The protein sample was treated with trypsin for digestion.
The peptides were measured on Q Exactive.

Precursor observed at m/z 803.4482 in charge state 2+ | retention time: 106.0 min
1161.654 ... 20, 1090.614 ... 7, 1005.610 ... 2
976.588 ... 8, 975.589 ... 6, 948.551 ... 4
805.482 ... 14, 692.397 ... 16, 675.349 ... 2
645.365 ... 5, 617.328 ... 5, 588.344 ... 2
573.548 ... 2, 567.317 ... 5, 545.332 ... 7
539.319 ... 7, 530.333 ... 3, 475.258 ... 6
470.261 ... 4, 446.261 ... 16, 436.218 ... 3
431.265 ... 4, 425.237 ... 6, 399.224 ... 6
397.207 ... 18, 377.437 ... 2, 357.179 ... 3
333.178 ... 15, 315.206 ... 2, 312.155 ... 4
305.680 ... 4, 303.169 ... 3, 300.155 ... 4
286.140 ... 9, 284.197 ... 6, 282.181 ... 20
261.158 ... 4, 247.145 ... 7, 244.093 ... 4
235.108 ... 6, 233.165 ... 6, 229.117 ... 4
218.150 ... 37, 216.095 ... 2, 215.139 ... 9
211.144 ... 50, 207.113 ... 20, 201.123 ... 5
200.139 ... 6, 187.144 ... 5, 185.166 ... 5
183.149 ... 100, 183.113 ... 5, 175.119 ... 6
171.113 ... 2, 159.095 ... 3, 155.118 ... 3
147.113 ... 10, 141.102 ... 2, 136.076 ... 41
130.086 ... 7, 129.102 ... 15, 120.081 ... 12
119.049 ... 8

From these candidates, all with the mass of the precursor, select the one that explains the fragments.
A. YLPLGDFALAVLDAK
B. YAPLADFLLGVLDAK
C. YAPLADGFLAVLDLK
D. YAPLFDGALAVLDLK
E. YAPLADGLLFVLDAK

Result: E, YAPLADGLLFVLDAK.

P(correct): 99%
Peak identities: imm. F 120.081, y1-H2O 129.102, y1-NH3 130.086, imm. Y 136.076, y1 147.113, y2-H2O 200.139, y2-NH3 201.123, a2 207.113, y2 218.150, b2 235.108, internal ADG 244.093, internal APL 282.181, internal GLL 284.197, internal DGL 286.140, internal LAD 300.155, y3 333.178, internal LADG 357.179, internal PLAD 397.207, internal DGLL 399.224, internal GLLF 431.265, y4 446.261, internal FVLD 475.258, y5 545.332, internal PLADGL 567.317, y6 692.397, y7 805.482, y9 975.589, y10 1090.614, y11 1161.654